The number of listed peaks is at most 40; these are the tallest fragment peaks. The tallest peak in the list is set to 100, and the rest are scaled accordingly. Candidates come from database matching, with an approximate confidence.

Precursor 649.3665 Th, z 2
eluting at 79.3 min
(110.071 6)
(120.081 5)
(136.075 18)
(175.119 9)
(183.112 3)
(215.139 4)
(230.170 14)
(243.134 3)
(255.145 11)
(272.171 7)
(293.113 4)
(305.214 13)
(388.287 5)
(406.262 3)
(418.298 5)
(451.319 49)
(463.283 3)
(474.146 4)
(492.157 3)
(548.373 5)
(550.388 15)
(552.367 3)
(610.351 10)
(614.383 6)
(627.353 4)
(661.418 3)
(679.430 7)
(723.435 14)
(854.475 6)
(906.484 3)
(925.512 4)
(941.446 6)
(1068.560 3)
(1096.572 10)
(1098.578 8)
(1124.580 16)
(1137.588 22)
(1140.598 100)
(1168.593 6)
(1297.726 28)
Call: [+304.2071]-SAFLMATPR [very high]
Mods: a TMTpro tag on the N-terminus
Molecular formula: C52[13C]7H97N13[15N]2O15S
Mass error: -0.0 ppm
Explained intensity: 25%
Bonds covered: 8 of 8
Protein match: 116 kDa U5 small nuclear ribonucleoprotein component (Eftud2, O08810)
Precursor neutral mass: 1296.718 Da
Residues the ladder does not order: none
Assignments: 120.08 F immonium, 175.12 y_1, 255.15 y_2-17, 272.17 y_2, 305.21 tag ion, 463.28 b_2, 610.35 b_3, 723.44 b_4, 854.48 b_5, 906.48 y_8, 925.51 b_6, 1297.73 precursor

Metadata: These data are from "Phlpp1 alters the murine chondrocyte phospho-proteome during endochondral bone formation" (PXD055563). Organism of origin: Mus musculus. Proteolysis: trypsin. Instrument = Orbitrap Fusion Lumos.